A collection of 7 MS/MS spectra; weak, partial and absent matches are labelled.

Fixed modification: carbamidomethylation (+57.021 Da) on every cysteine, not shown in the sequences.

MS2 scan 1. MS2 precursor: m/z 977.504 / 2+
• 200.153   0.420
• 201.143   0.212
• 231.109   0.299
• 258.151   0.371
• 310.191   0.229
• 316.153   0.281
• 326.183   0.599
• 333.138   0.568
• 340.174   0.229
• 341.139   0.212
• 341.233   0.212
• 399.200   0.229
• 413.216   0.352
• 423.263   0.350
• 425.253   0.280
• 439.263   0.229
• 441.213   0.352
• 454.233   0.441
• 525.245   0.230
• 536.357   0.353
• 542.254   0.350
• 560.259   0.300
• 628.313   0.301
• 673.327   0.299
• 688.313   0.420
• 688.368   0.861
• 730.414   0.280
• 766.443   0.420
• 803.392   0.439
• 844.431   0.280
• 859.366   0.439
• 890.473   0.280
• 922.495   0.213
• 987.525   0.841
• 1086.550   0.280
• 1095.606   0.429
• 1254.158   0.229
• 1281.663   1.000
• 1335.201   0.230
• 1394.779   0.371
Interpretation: SMNINLWSEITELLYK
Certainty: high
Identified fragments:
• 200.153   0.420 [unknown]
• 201.143   0.212 [unknown]
• 231.109   0.299 [unknown]
• 258.151   0.371 [unknown]
• 310.191   0.229 [unknown]
• 316.153   0.281 [unknown]
• 326.183   0.599 [unknown]
• 333.138   0.568 [unknown]
• 340.174   0.229 [unknown]
• 341.139   0.212 [unknown]
• 341.233   0.212 [unknown]
• 399.200   0.229 [unknown]
• 413.216   0.352 [unknown]
• 423.263   0.350 [y3]
• 425.253   0.280 [unknown]
• 439.263   0.229 [unknown]
• 441.213   0.352 [unknown]
• 454.233   0.441 [unknown]
• 525.245   0.230 [unknown]
• 536.357   0.353 [y4]
• 542.254   0.350 [b5-H2O]
• 560.259   0.300 [b5]
• 628.313   0.301 [unknown]
• 673.327   0.299 [b6]
• 688.313   0.420 [unknown]
• 688.368   0.861 [unknown]
• 730.414   0.280 [unknown]
• 766.443   0.420 [y6]
• 803.392   0.439 [unknown]
• 844.431   0.280 [unknown]
• 859.366   0.439 [unknown]
• 890.473   0.280 [unknown]
• 922.495   0.213 [unknown]
• 987.525   0.841 [unknown]
• 1086.550   0.280 [unknown]
• 1095.606   0.429 [y9]
• 1254.158   0.229 [unknown]
• 1281.663   1.000 [y10]
• 1335.201   0.230 [unknown]
• 1394.779   0.371 [y11]

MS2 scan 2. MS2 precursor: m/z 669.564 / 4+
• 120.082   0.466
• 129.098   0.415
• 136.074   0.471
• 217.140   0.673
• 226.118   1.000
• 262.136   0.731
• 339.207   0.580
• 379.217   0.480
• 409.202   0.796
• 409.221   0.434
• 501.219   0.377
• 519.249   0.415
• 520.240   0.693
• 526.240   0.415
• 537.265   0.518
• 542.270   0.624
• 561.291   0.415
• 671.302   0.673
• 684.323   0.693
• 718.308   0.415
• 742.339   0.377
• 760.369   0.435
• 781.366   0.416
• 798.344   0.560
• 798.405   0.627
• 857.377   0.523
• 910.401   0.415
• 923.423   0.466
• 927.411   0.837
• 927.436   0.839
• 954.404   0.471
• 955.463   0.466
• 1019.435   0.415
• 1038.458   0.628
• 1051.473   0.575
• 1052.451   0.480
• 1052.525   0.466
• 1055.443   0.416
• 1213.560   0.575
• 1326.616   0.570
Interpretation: AKPTCTTYNSPQLSAQENFQFDK
Certainty: high
Identified fragments:
• 120.082   0.466 [imm. F]
• 129.098   0.415 [unknown]
• 136.074   0.471 [imm. Y]
• 217.140   0.673 [unknown]
• 226.118   1.000 [int PQ]
• 262.136   0.731 [y2]
• 339.207   0.580 [unknown]
• 379.217   0.480 [unknown]
• 409.202   0.796 [y3]
• 409.221   0.434 [unknown]
• 501.219   0.377 [unknown]
• 519.249   0.415 [b9++]
• 520.240   0.693 [y4-NH3]
• 526.240   0.415 [unknown]
• 537.265   0.518 [y4]
• 542.270   0.624 [unknown]
• 561.291   0.415 [unknown]
• 671.302   0.673 [unknown]
• 684.323   0.693 [y5]
• 718.308   0.415 [unknown]
• 742.339   0.377 [b7-H2O]
• 760.369   0.435 [b7]
• 781.366   0.416 [y6-NH3]
• 798.344   0.560 [unknown]
• 798.405   0.627 [unknown]
• 857.377   0.523 [unknown]
• 910.401   0.415 [y7-NH3]
• 923.423   0.466 [b8]
• 927.411   0.837 [y7]
• 927.436   0.839 [unknown]
• 954.404   0.471 [unknown]
• 955.463   0.466 [unknown]
• 1019.435   0.415 [b9-H2O]
• 1038.458   0.628 [y8-NH3]
• 1051.473   0.575 [unknown]
• 1052.451   0.480 [unknown]
• 1052.525   0.466 [unknown]
• 1055.443   0.416 [unknown]
• 1213.560   0.575 [y10]
• 1326.616   0.570 [y11]

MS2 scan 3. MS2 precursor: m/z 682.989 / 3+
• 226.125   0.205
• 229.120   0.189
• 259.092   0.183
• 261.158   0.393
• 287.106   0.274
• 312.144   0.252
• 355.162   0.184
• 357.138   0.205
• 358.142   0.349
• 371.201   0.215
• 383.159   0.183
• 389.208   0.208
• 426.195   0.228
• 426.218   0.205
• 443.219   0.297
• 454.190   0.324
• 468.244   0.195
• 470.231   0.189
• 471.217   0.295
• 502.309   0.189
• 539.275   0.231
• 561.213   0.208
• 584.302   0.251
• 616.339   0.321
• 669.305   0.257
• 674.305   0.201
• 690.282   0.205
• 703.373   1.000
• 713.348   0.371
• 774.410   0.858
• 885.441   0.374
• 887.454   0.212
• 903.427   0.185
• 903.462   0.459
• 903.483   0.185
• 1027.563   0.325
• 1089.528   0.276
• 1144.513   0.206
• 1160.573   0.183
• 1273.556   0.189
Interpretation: AGNDLIESSAGEEASNLQNK
Certainty: very high
Identified fragments:
• 226.125   0.205 [unknown]
• 229.120   0.189 [int DL]
• 259.092   0.183 [int EE]
• 261.158   0.393 [y2]
• 287.106   0.274 [unknown]
• 312.144   0.252 [unknown]
• 355.162   0.184 [unknown]
• 357.138   0.205 [unknown]
• 358.142   0.349 [b4]
• 371.201   0.215 [unknown]
• 383.159   0.183 [unknown]
• 389.208   0.208 [y3]
• 426.195   0.228 [unknown]
• 426.218   0.205 [unknown]
• 443.219   0.297 [y8-H2O++]
• 454.190   0.324 [b5-NH3]
• 468.244   0.195 [unknown]
• 470.231   0.189 [unknown]
• 471.217   0.295 [b5]
• 502.309   0.189 [unknown]
• 539.275   0.231 [unknown]
• 561.213   0.208 [unknown]
• 584.302   0.251 [b6]
• 616.339   0.321 [y5]
• 669.305   0.257 [unknown]
• 674.305   0.201 [unknown]
• 690.282   0.205 [unknown]
• 703.373   1.000 [y6]
• 713.348   0.371 [b7]
• 774.410   0.858 [y7]
• 885.441   0.374 [y8-H2O]
• 887.454   0.212 [unknown]
• 903.427   0.185 [unknown]
• 903.462   0.459 [y8]
• 903.483   0.185 [unknown]
• 1027.563   0.325 [unknown]
• 1089.528   0.276 [y10]
• 1144.513   0.206 [b12]
• 1160.573   0.183 [y11]
• 1273.556   0.189 [b13]

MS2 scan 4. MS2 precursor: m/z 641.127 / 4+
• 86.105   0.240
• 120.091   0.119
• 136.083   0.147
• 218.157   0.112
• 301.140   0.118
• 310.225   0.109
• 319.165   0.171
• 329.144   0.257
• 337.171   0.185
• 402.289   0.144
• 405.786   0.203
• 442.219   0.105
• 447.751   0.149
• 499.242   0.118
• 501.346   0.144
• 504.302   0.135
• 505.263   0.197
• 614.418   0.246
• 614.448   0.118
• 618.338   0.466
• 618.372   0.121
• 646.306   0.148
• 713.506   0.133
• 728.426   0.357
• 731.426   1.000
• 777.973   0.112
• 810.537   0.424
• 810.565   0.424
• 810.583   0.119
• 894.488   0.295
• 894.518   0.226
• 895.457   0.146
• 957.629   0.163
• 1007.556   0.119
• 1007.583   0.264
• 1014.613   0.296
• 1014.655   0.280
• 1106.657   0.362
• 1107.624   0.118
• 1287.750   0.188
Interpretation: HAQPALLYLVPACIGFPVLVALAK
Certainty: high
Identified fragments:
• 86.105   0.240 [unknown]
• 120.091   0.119 [unknown]
• 136.083   0.147 [unknown]
• 218.157   0.112 [unknown]
• 301.140   0.118 [unknown]
• 310.225   0.109 [unknown]
• 319.165   0.171 [unknown]
• 329.144   0.257 [unknown]
• 337.171   0.185 [unknown]
• 402.289   0.144 [unknown]
• 405.786   0.203 [y8++]
• 442.219   0.105 [unknown]
• 447.751   0.149 [b8++]
• 499.242   0.118 [unknown]
• 501.346   0.144 [y5]
• 504.302   0.135 [unknown]
• 505.263   0.197 [b5]
• 614.418   0.246 [y6]
• 614.448   0.118 [unknown]
• 618.338   0.466 [b6]
• 618.372   0.121 [unknown]
• 646.306   0.148 [int PACIGF]
• 713.506   0.133 [y7]
• 728.426   0.357 [y14++]
• 731.426   1.000 [b7]
• 777.973   0.112 [y15++]
• 810.537   0.424 [y8]
• 810.565   0.424 [unknown]
• 810.583   0.119 [unknown]
• 894.488   0.295 [b8]
• 894.518   0.226 [unknown]
• 895.457   0.146 [unknown]
• 957.629   0.163 [y9]
• 1007.556   0.119 [b9]
• 1007.583   0.264 [unknown]
• 1014.613   0.296 [unknown]
• 1014.655   0.280 [y10]
• 1106.657   0.362 [b10]
• 1107.624   0.118 [b21-NH3++]
• 1287.750   0.188 [y12]

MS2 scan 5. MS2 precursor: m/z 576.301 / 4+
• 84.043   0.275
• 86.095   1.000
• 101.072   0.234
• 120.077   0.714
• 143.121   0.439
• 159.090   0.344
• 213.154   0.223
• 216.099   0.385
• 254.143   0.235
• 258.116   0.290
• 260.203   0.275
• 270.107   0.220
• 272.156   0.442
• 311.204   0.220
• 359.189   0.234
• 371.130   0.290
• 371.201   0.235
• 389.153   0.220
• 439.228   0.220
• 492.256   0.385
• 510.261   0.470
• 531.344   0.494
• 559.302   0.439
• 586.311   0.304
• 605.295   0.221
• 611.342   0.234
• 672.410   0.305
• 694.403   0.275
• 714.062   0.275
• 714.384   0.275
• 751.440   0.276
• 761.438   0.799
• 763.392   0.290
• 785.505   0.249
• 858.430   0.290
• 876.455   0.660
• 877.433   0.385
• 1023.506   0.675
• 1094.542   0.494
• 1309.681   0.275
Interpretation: GLGGPGAIAWISQAFDDDSALLK
Certainty: low
Identified fragments:
• 84.043   0.275 [imm. Q-NH3]
• 86.095   1.000 [imm. L/I]
• 101.072   0.234 [imm. Q]
• 120.077   0.714 [imm. F]
• 143.121   0.439 [a2]
• 159.090   0.344 [imm. W]
• 213.154   0.223 [unknown]
• 216.099   0.385 [unknown]
• 254.143   0.235 [unknown]
• 258.116   0.290 [unknown]
• 260.203   0.275 [unknown]
• 270.107   0.220 [unknown]
• 272.156   0.442 [unknown]
• 311.204   0.220 [unknown]
• 359.189   0.234 [unknown]
• 371.130   0.290 [unknown]
• 371.201   0.235 [unknown]
• 389.153   0.220 [unknown]
• 439.228   0.220 [b6]
• 492.256   0.385 [b7-H2O]
• 510.261   0.470 [b7]
• 531.344   0.494 [y5]
• 559.302   0.439 [unknown]
• 586.311   0.304 [unknown]
• 605.295   0.221 [unknown]
• 611.342   0.234 [unknown]
• 672.410   0.305 [unknown]
• 694.403   0.275 [unknown]
• 714.062   0.275 [unknown]
• 714.384   0.275 [unknown]
• 751.440   0.276 [unknown]
• 761.438   0.799 [unknown]
• 763.392   0.290 [unknown]
• 785.505   0.249 [unknown]
• 858.430   0.290 [y8-H2O]
• 876.455   0.660 [unknown]
• 877.433   0.385 [unknown]
• 1023.506   0.675 [y9]
• 1094.542   0.494 [y10]
• 1309.681   0.275 [unknown]

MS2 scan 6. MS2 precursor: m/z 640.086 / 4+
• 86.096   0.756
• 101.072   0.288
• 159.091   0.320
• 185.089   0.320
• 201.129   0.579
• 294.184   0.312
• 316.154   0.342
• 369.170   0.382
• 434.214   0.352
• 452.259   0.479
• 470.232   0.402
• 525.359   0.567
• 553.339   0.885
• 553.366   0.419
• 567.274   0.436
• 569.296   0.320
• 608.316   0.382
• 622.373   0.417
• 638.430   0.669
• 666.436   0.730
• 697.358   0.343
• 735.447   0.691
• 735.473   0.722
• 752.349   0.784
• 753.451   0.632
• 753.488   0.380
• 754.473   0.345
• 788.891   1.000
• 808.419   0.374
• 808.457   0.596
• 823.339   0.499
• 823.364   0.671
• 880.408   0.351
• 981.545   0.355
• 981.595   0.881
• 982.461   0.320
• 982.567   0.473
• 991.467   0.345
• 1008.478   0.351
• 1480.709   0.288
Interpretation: LRSPVISIDPPSSTVQQGQDASFK
Certainty: high
Identified fragments:
• 86.096   0.756 [imm. L/I]
• 101.072   0.288 [unknown]
• 159.091   0.320 [unknown]
• 185.089   0.320 [unknown]
• 201.129   0.579 [unknown]
• 294.184   0.312 [y2]
• 316.154   0.342 [unknown]
• 369.170   0.382 [unknown]
• 434.214   0.352 [unknown]
• 452.259   0.479 [y4]
• 470.232   0.402 [unknown]
• 525.359   0.567 [unknown]
• 553.339   0.885 [b5]
• 553.366   0.419 [unknown]
• 567.274   0.436 [y5]
• 569.296   0.320 [int PPSSTV]
• 608.316   0.382 [unknown]
• 622.373   0.417 [unknown]
• 638.430   0.669 [a6]
• 666.436   0.730 [b6]
• 697.358   0.343 [unknown]
• 735.447   0.691 [b7-H2O]
• 735.473   0.722 [unknown]
• 752.349   0.784 [y7]
• 753.451   0.632 [b7]
• 753.488   0.380 [unknown]
• 754.473   0.345 [unknown]
• 788.891   1.000 [y15++]
• 808.419   0.374 [unknown]
• 808.457   0.596 [unknown]
• 823.339   0.499 [unknown]
• 823.364   0.671 [unknown]
• 880.408   0.351 [y8]
• 981.545   0.355 [unknown]
• 981.595   0.881 [unknown]
• 982.461   0.320 [unknown]
• 982.567   0.473 [unknown]
• 991.467   0.345 [y9-NH3]
• 1008.478   0.351 [y9]
• 1480.709   0.288 [unknown]

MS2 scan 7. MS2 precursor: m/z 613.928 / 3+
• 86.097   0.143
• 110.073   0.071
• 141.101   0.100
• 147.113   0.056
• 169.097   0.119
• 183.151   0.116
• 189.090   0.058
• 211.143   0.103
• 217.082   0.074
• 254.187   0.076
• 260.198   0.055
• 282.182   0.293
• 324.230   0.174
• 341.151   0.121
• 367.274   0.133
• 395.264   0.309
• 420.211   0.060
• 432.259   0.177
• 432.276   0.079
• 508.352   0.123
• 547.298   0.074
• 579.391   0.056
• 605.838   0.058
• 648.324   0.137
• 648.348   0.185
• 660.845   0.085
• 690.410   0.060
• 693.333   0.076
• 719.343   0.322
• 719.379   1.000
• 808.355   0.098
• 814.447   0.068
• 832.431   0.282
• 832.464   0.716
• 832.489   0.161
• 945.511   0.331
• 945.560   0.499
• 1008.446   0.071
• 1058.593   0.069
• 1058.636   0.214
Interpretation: SEPQDFQEADSWGDTK
Certainty: high
Identified fragments:
• 86.097   0.143 [unknown]
• 110.073   0.071 [unknown]
• 141.101   0.100 [unknown]
• 147.113   0.056 [y1]
• 169.097   0.119 [unknown]
• 183.151   0.116 [unknown]
• 189.090   0.058 [a2]
• 211.143   0.103 [unknown]
• 217.082   0.074 [b2]
• 254.187   0.076 [unknown]
• 260.198   0.055 [unknown]
• 282.182   0.293 [unknown]
• 324.230   0.174 [unknown]
• 341.151   0.121 [unknown]
• 367.274   0.133 [unknown]
• 395.264   0.309 [unknown]
• 420.211   0.060 [y4]
• 432.259   0.177 [unknown]
• 432.276   0.079 [unknown]
• 508.352   0.123 [unknown]
• 547.298   0.074 [unknown]
• 579.391   0.056 [unknown]
• 605.838   0.058 [unknown]
• 648.324   0.137 [unknown]
• 648.348   0.185 [unknown]
• 660.845   0.085 [unknown]
• 690.410   0.060 [unknown]
• 693.333   0.076 [y6]
• 719.343   0.322 [unknown]
• 719.379   1.000 [unknown]
• 808.355   0.098 [y7]
• 814.447   0.068 [unknown]
• 832.431   0.282 [unknown]
• 832.464   0.716 [unknown]
• 832.489   0.161 [unknown]
• 945.511   0.331 [unknown]
• 945.560   0.499 [unknown]
• 1008.446   0.071 [y9]
• 1058.593   0.069 [unknown]
• 1058.636   0.214 [unknown]

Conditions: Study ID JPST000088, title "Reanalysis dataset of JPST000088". Species of origin: Homo sapiens. Human dermal fibroblast proteome digested, analysed without prefractionation on a two-meter-long monolithic silica C18 capillary column coupled to a TripleTOF 5600; searched with ProteinPilot, X!Tandem and Comet at 1% FDR. Enzyme: trypsin. These spectra were measured on TripleTOF 5600.